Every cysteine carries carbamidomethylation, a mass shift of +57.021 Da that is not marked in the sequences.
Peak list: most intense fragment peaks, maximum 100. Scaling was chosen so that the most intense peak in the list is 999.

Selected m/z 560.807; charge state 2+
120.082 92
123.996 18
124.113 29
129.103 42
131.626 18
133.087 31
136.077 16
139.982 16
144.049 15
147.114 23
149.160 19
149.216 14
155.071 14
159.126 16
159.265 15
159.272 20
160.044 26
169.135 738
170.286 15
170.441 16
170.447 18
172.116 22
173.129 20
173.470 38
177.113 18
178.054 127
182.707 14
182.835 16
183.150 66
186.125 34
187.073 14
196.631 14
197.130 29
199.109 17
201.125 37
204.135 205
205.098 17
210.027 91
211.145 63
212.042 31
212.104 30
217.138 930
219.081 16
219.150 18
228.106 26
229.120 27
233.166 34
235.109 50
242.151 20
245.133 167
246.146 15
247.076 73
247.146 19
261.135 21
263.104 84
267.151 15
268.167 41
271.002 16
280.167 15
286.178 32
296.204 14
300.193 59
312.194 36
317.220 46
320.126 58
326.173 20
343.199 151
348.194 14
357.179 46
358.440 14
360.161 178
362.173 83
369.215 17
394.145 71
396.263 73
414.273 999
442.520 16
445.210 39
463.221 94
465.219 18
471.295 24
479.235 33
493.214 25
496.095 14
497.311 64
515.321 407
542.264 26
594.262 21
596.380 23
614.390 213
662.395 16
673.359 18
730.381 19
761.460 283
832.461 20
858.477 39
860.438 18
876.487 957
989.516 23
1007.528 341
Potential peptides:
#1 IMDFVTPIGK (99%)
Mods: none | Intensity explained: 72% | Backbone bonds with an ion: 9 of 9 | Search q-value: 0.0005 | Precursor neutral mass: 1119.599 Da
Fragment assignments: 120.082 [imm. F]; 129.103 [y1-H2O]; 147.114 [y1]; 173.129 [int(VT-CO)]; 183.150 [int(PI-CO)]; 186.125 [y2-H2O]; 199.109 [int(TP)]; 201.125 [int(VT)]; 204.135 [y2]; 211.145 [int(PI)]; 217.138 [a2]; 219.081 [int(MD-CO)]; 219.150 [int(FV-CO)]; 235.109 [int(DF-CO)]; 245.133 [b2]; 247.076 [int(MD)]; 247.146 [int(FV)]; 263.104 [int(DF)]; 268.167 [int(PIG)]; 300.193 [y3-NH3]; 312.194 [int(TPI)]; 317.220 [y3]; 348.194 [int(FVT)]; 360.161 [b3]; 362.173 [int(DFV)]; 369.215 [int(TPIG)]; 394.145 [int(MDF)]; 396.263 [y4-H2O]; 414.273 [y4]; 463.221 [int(DFVT)]; 493.214 [int(MDFV)]; 497.311 [y5-H2O]; 515.321 [y5]; 596.380 [y6-H2O]; 614.390 [y6]; 761.460 [y7]; 858.477 [y8-H2O]; 876.487 [y8]; 989.516 [y9-H2O]; 1007.528 [y9]

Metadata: Derived from Candidatus Kuenenia stuttgartensis. Experimental condition: run type: fraction series; strain: CSTR1; material: cell extract; extract: size exclusion fraction F17 (0.5 mL); fraction: F17. Proteolysis: trypsin. The peptide ions were fragmented by HCD; the mass spectrometer was Orbitrap Fusion.